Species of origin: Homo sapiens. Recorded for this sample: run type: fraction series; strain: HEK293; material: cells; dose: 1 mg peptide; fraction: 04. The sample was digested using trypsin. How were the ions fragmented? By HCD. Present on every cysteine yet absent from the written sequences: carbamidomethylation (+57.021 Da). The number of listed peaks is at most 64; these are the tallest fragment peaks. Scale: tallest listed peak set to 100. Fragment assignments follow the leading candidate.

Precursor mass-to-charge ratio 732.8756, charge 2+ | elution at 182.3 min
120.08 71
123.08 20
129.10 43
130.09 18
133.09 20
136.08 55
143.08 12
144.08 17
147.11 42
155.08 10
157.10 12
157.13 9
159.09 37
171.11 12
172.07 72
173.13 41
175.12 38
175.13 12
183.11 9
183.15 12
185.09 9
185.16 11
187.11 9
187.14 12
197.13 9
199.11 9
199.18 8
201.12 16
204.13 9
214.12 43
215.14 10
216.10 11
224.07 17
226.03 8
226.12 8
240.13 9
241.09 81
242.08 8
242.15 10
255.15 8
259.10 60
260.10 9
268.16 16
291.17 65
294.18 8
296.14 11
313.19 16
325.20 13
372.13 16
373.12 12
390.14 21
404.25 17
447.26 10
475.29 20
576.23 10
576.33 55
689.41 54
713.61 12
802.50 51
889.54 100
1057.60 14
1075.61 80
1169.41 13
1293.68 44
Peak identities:
  147.11 y1
  204.13 y2
  291.17 y3
  404.25 y4
  475.29 y5
  576.33 y6
  689.41 y7
  802.50 y8
  889.54 y9
  1075.61 y10
  1293.68 y12
  172.07 b1
  259.10 b2
  390.14 b3
  129.10 y1-H2O
  130.09 y1-NH3
  187.11 y2-NH3
  1057.60 y10-H2O
  241.09 b2-H2O
  242.08 b2-NH3
  372.13 b3-H2O
  373.12 b3-NH3
  144.08 a1
  173.13 int SL-CO
  183.11 int SL-H2O
  187.14 int LT-CO
  197.13 int LT-H2O
  201.12 int SL
  215.14 int LT
  159.09 W immonium
Best candidate: (+43.01)-QSMWSLLTALSGK
Confidence: 0.99
Modifications: carbamylation on the N-terminus; Chemical formula: C64H105N17O20S; Protein match: Condensin complex subunit 2 (NCAPH, Q15003); Taxon: Homo sapiens